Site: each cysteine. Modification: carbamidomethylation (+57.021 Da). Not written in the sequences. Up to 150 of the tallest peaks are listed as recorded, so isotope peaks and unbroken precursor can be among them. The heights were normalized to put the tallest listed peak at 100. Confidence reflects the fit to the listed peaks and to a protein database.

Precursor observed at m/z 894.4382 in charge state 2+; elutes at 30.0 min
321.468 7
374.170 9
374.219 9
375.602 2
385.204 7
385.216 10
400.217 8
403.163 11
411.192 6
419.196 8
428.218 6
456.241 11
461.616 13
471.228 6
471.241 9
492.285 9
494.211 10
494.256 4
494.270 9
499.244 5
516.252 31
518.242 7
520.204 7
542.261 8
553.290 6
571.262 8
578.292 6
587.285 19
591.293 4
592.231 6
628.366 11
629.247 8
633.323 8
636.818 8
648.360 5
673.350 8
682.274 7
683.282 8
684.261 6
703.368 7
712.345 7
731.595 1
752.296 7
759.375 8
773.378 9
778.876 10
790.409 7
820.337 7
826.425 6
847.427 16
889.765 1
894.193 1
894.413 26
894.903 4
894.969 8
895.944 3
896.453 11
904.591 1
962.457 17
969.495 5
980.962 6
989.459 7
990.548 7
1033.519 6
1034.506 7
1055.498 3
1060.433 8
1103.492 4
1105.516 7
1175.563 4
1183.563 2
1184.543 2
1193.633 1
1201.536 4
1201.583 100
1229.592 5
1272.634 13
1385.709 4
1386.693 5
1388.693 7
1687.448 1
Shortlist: {"AAMELAPAADGSLTDAQR": "high, 90%"}
Molecular formula: C73H122N22O28S; Monoisotopic mass: 1786.8520 Da; Mass error: +5.5 ppm; Intensity explained: 38%; Bond coverage: 8 of 17; Protein match: Uncharacterized protein (CHLRE_06g278225v5, A0A2K3DP68); Measured neutral mass: 1786.862 Da
Peaks accounted for: {"374.219": "y3", "403.163": "b4", "471.228": "y4-H2O", "516.252": "b5", "587.285": "b6", "636.818": "y13++", "703.368": "y6", "773.378": "y7-NH3", "790.409": "y7", "826.425": "b9", "847.427": "y8", "962.457": "y9", "1183.563": "y12-H2O", "1184.543": "y12-NH3", "1201.583": "y12", "1272.634": "y13", "1385.709": "y14"}

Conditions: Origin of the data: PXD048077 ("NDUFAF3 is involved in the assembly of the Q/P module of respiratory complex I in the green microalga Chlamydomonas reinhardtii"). This sample is of Chlamydomonas reinhardtii origin. Recorded for this sample: material: purified mitochondria; extract: immunoprecipitation eluate. The peptides result from digestion with trypsin. The instrument was Q Exactive.